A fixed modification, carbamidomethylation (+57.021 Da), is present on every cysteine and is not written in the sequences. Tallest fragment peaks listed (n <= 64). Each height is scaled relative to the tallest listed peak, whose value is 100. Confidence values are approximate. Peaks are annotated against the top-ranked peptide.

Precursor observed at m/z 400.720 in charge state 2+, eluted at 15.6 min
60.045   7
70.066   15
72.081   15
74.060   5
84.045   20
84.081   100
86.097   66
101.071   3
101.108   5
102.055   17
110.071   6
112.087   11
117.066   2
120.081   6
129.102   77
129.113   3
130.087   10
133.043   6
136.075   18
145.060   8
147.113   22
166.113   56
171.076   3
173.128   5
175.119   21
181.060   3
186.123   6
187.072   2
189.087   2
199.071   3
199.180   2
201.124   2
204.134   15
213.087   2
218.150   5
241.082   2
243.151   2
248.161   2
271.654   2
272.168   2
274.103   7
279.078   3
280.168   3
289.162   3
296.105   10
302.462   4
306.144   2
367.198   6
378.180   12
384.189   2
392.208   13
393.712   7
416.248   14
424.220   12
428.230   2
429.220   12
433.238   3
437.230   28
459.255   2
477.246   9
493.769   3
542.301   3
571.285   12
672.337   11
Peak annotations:
ion	m/z
y1 +K	147.113
y2 +G	204.134
y3 +Y	367.198
y4 +G	424.220
y5 +F	571.285
y6 +T	672.337
y1-H2O	129.102
y1-NH3	130.087
y2-H2O	186.123
a1	101.108
parent-NH3++	392.208
imm(T)	74.060
imm(K-NH3)	84.081
imm(F)	120.081
imm(Y)	136.075
Putative peptide: KTFGYGK
Assignment confidence: 99%
Modifications: none
Chemical formula: C38H57N9O10
Cleavages seen: 6 of 6
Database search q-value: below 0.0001
Source protein: GH18 domain-containing protein (100115837, A0A7M7G1W5)
Position in protein: 181-187

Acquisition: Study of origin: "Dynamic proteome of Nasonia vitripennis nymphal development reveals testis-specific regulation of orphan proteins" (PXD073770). Sample source (organism): Nasonia vitripennis. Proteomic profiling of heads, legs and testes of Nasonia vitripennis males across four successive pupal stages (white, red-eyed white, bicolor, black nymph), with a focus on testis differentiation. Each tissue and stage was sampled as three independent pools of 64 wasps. Cleavage enzyme: trypsin. Recorded on Q Exactive HF.